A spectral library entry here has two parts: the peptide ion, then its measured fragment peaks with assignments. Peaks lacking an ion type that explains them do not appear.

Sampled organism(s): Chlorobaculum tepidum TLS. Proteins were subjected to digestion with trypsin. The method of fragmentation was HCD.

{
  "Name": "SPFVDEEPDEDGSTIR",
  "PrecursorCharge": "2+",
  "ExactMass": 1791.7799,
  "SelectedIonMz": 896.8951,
  "peaks": [[185.092,38,"b2"],[217.133,14,"PF-28 internal"],[245.128,25,"PF internal"],[314.150,18,"b3-18"],[332.160,53,"b3"],[344.197,12,"PFV internal"],[533.304,69,"y5"],[777.374,32,"y7"],[989.452,100,"y9"],[1118.495,22,"y10"],[1229.528,10,"y11-18"],[1247.538,32,"y11"],[1344.551,8,"y12-18"],[1362.565,59,"y12"],[1461.639,26,"y13"],[1608.704,13,"y14"]]
}
How sure: very high, 99%

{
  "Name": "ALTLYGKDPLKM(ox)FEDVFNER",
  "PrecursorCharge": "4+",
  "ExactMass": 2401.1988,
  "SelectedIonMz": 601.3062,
  "peaks": [[185.128,32,"b2"],[186.123,12,"GK internal"],[187.144,62,"LT-28 internal"],[197.128,13,"LT-18 internal"],[215.139,27,"LT internal"],[268.165,19,"b3-18"],[283.140,12,"y4^2"],[286.176,18,"b3"],[295.110,11,"M(ox)F internal"],[301.151,15,"GKD internal"],[304.162,13,"y2"],[381.251,14,"b4-18"],[418.204,42,"y3"],[464.214,23,"YGKD internal"],[565.272,100,"y4"],[664.339,32,"y5"],[738.877,13,"y12-64^2"],[770.875,17,"y12^2"],[779.369,57,"y6"],[869.941,18,"b15^2"],[908.410,17,"y7"],[1055.470,12,"y8"],[1200.693,12,"b11"],[1202.516,12,"y9"]]
}
How sure: very high, 99%

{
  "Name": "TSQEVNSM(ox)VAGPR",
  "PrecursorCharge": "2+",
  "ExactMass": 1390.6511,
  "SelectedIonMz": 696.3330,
  "peaks": [[299.135,21,"b3-18"],[329.193,22,"y3"],[400.229,37,"y4"],[593.286,25,"y11-18^2"],[669.368,37,"y7-64"],[733.368,38,"y7"],[783.412,100,"y8-64"],[847.410,96,"y8"],[882.478,67,"y9-64"],[946.479,82,"y9"],[1011.523,69,"y10-64"],[1075.519,24,"y10"]]
}
How sure: very high, 99%